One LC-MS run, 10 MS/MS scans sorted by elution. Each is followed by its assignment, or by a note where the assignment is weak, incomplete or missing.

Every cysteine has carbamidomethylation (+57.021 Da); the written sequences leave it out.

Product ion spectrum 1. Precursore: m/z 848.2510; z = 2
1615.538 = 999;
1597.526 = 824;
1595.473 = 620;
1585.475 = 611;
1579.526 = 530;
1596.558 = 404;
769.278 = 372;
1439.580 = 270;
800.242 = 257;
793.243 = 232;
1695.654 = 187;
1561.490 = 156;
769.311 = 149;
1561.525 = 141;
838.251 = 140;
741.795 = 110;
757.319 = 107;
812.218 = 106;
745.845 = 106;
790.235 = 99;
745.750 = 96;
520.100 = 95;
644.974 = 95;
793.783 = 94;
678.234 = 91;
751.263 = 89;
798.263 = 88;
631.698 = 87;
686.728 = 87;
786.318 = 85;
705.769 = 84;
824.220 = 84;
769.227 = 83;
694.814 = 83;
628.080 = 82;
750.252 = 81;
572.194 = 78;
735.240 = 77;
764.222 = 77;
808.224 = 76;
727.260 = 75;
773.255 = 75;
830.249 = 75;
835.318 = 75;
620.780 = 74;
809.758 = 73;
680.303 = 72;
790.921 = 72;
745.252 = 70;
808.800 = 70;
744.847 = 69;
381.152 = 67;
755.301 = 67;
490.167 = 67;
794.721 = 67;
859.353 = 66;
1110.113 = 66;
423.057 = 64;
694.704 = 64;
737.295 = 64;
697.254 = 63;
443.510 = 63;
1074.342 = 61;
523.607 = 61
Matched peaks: -
Possible identities: unidentified

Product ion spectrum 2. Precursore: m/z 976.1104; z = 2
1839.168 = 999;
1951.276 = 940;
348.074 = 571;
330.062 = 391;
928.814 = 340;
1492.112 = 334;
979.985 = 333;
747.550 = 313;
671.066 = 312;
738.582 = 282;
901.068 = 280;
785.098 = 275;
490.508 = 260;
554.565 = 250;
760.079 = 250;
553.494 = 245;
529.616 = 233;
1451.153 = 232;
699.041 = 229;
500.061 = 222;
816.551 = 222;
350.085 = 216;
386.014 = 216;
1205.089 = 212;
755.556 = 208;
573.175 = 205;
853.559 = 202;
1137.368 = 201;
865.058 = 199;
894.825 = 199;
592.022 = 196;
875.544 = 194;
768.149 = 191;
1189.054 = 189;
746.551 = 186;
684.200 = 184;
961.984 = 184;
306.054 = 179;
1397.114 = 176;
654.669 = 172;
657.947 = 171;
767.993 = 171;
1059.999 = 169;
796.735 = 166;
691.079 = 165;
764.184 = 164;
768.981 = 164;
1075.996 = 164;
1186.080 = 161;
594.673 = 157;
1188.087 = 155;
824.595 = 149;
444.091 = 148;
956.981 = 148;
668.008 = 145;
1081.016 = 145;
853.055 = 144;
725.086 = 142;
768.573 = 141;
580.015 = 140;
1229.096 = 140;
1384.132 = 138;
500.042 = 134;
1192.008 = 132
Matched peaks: -
Possible identities: none found

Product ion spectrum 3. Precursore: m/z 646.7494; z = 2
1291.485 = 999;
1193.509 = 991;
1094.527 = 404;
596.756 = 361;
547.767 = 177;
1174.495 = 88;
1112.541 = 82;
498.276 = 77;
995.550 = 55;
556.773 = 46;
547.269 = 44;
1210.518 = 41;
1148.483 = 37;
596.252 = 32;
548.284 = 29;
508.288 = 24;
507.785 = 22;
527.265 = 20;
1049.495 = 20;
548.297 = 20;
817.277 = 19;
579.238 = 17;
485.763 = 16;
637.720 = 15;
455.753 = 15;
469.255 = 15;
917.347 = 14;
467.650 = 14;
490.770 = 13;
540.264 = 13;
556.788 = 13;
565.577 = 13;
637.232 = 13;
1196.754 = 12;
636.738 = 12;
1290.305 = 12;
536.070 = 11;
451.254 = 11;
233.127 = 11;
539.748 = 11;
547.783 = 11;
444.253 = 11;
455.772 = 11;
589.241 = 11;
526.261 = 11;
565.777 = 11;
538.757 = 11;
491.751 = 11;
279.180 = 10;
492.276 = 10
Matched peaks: -
Possible identities: not identified

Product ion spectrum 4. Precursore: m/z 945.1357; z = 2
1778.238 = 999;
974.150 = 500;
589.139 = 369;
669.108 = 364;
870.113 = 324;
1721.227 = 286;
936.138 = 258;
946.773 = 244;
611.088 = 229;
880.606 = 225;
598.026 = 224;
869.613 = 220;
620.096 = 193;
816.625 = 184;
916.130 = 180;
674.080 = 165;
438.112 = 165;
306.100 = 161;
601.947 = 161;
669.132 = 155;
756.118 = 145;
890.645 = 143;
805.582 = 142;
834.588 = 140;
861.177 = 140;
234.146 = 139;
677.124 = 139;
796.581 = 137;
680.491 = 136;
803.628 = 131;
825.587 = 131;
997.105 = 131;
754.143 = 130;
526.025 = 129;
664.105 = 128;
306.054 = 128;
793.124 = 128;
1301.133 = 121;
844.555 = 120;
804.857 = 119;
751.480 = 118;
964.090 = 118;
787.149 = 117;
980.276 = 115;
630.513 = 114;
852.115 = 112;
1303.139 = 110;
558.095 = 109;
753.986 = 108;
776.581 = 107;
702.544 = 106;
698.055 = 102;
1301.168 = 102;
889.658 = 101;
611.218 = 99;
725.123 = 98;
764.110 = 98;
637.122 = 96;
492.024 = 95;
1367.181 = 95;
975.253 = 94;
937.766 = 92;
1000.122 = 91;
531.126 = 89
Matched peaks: -
Possible identities: not identified

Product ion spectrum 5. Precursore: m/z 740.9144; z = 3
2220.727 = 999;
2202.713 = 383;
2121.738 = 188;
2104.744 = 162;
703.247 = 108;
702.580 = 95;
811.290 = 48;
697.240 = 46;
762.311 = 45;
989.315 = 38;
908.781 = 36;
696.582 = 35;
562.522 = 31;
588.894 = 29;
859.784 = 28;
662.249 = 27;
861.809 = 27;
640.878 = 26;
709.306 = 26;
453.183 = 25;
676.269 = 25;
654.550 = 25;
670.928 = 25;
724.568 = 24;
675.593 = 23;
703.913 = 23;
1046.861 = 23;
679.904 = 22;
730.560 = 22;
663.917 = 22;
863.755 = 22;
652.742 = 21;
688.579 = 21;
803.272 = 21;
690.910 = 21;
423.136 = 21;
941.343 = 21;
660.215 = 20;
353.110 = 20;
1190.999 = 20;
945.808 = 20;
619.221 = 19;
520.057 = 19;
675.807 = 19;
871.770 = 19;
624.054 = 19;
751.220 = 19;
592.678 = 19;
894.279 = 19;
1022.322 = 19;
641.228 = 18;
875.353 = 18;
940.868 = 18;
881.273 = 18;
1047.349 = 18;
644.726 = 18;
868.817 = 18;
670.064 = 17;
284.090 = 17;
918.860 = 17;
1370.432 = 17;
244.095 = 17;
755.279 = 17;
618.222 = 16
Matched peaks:
y7	989.32
b13 2+	908.78
y5-NH3	697.24
y10-H3PO4 2+	660.22
b13-H3PO4 2+	859.78
parent	2220.73
Possible identities:
1. NHEEFFS[Phospho]NM[Oxidation]DCT[Phospho]QEEK: 60%

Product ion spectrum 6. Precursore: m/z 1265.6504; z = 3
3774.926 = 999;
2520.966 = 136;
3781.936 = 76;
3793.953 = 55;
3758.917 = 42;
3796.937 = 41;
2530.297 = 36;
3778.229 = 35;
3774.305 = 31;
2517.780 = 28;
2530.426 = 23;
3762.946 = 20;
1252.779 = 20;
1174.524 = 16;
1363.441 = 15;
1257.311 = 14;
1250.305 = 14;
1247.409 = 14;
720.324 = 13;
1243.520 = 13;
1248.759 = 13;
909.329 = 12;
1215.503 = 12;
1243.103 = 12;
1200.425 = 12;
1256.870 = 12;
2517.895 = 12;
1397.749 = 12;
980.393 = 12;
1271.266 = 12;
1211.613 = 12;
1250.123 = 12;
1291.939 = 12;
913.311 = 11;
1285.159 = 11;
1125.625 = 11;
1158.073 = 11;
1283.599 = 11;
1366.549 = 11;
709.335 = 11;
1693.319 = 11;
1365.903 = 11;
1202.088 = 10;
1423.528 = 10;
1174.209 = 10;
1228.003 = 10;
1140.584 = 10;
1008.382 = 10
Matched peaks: -
Possible identities: unassigned

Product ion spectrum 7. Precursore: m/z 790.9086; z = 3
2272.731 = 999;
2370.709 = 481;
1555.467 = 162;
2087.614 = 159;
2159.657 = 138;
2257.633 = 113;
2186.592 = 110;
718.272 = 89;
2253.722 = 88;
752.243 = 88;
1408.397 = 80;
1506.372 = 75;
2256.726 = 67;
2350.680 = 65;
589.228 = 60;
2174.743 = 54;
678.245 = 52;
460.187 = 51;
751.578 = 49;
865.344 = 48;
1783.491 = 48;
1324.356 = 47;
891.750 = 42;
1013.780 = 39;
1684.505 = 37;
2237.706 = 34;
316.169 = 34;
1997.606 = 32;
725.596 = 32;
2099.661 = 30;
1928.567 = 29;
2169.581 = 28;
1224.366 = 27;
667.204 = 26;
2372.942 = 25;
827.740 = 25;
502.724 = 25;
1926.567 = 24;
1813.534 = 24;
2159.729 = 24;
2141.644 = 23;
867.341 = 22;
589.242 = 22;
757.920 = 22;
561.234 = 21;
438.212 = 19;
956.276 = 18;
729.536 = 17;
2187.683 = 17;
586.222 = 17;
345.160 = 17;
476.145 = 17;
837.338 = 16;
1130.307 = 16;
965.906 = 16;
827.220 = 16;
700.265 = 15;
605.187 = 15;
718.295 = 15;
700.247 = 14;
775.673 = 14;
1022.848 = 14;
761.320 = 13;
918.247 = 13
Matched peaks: -
Possible identities: unidentified

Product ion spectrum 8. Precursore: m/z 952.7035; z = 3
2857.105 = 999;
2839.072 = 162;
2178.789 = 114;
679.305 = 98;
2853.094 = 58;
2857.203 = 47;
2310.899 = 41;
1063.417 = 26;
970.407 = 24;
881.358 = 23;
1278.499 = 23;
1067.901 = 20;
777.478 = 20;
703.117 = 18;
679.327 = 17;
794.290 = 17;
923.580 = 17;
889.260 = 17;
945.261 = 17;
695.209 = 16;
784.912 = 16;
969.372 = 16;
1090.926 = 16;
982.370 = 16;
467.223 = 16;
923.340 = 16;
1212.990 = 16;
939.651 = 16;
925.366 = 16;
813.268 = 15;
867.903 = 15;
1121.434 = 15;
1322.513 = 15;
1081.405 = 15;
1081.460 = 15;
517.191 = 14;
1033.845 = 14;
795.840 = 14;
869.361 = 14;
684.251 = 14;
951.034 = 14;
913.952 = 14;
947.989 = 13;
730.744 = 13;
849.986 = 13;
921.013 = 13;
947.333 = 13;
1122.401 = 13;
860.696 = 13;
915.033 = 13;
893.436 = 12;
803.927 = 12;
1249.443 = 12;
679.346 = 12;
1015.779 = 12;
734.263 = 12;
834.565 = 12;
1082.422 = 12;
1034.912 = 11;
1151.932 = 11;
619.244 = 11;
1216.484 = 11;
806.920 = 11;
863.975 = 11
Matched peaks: -
Possible identities: no peptide assigned

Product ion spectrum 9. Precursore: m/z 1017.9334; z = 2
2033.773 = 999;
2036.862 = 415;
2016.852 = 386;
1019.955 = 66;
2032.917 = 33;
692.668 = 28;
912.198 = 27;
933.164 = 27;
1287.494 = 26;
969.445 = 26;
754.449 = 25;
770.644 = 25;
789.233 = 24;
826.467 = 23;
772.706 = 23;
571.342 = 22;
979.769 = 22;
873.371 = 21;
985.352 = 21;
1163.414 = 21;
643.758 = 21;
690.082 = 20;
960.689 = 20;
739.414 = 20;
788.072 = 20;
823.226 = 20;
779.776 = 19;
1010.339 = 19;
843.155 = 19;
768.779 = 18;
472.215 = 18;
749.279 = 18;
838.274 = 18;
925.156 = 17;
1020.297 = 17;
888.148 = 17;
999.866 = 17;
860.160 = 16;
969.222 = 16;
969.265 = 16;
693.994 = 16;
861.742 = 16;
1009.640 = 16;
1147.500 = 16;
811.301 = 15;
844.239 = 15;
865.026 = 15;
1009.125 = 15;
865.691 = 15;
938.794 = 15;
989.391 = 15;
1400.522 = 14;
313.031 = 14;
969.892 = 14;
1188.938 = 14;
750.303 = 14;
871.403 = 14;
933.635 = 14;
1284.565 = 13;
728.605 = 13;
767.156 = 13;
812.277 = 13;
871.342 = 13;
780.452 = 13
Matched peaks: -
Possible identities: no reliable match

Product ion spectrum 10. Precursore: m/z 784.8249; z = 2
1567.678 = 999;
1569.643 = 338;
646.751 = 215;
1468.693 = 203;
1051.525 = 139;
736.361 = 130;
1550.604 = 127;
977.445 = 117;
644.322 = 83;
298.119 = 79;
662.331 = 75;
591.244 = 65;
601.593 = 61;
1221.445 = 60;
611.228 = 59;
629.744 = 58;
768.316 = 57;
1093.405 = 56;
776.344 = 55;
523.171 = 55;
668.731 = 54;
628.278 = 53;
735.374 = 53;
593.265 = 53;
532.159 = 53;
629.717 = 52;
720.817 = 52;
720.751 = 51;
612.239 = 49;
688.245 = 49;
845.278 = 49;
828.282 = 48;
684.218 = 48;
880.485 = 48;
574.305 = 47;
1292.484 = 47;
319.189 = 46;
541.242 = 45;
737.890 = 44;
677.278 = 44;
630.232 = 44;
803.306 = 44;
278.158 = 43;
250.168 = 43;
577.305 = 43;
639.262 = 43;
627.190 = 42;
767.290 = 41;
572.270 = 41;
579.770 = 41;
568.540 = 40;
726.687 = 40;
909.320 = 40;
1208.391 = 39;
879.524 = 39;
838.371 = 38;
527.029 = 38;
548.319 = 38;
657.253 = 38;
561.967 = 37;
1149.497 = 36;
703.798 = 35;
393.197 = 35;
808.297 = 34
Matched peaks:
y2	278.16
y5	577.31
b5	591.24
Possible identities:
1. DKM[Oxidation]AEAYS[Phospho]EIGMK: 25%
2. DKM[Oxidation]AEAY[Phospho]SEIGMK: 10%

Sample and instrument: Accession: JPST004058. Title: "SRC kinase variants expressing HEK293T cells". The sample was prepared from Homo sapiens. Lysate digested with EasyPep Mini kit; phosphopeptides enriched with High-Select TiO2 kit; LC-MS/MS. The sample: strain: HEK293T; material: cell lysate; extract: TiO2 phosphopeptide enrichment. Digest: trypsin.